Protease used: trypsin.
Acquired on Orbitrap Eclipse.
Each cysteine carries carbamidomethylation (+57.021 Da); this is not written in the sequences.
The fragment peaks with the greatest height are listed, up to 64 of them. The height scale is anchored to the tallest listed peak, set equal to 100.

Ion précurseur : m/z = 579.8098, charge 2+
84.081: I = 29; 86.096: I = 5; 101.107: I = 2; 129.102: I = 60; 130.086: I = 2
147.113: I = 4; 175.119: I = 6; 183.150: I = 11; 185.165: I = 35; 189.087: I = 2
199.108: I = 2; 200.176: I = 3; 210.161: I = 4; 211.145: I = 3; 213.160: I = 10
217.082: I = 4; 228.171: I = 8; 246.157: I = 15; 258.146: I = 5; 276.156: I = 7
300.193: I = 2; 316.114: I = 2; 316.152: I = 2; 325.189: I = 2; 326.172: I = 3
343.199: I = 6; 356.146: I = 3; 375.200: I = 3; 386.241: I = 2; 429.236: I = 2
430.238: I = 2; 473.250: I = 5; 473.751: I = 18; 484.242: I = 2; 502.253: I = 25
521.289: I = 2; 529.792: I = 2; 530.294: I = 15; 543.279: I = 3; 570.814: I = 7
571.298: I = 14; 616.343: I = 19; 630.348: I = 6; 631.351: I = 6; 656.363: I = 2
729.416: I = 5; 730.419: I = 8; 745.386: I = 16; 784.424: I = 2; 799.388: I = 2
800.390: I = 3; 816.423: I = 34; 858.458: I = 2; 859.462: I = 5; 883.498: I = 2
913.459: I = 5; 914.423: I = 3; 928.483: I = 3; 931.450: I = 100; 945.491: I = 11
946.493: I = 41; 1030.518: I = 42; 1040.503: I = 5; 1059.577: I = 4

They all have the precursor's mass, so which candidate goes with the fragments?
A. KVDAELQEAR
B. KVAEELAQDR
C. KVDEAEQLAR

A fits best. Compare the matched b and y ions: 14 for A, 4 for B and 11 for C.

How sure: very strong, 99%
Marked peaks:
immonium K-NH3: 84.08
immonium L/I: 86.10
a1: 101.11
y1: 175.12
a2: 200.18
b2-H2O: 210.16
b2-NH3: 211.15
b2: 228.17
y2: 246.16
internal-DAE: 316.11
b3-H2O: 325.19
b3-NH3: 326.17
b3: 343.20
y3: 375.20
b9-NH3++: 484.24
b5: 543.28
precursor-NH3++: 571.30
y5: 616.34
b6: 656.36
y6: 745.39
b7: 784.42
y7: 816.42
b8: 913.46
y8-NH3: 914.42
y8: 931.45
y9: 1030.52
Apparently also in the isolation window: VLSEVKPEEK, charge 2, m/z 579.32; its peaks: y1 147.11, b2 213.16, y2 276.16, b3 300.19, b4 429.24, y4 502.25, y5 630.35, y6 729.42, y7 858.46, y8 945.49